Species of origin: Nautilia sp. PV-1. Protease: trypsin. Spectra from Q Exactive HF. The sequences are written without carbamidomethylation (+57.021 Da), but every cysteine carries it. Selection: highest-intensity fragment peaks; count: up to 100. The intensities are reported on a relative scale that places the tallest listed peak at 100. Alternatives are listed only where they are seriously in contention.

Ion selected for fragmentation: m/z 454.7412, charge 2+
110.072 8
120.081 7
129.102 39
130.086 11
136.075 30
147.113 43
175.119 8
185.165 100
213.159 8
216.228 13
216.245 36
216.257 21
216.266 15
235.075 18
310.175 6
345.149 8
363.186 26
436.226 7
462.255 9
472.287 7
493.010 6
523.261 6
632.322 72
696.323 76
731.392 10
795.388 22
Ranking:
- LVSM[Oxidation]VSEK 0.99
PTMs: oxidation on M4; Molecular formula: C38H69N9O14S; Error: -0.7 ppm; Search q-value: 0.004; Protein: 4-hydroxy-tetrahydrodipicolinate reductase (dapB, B9L6C6); Position in protein: 123-130
Fragment matches: 129.10 is y1-H2O, 130.09 is y1-NH3, 147.11 is y1, 185.17 is a2, 213.16 is b2, 235.08 is int(SM[Oxidation]), 363.19 is y3, 462.26 is y4, 632.32 is y6-CH4SO, 696.32 is y6, 731.39 is y7-CH4SO, 795.39 is y7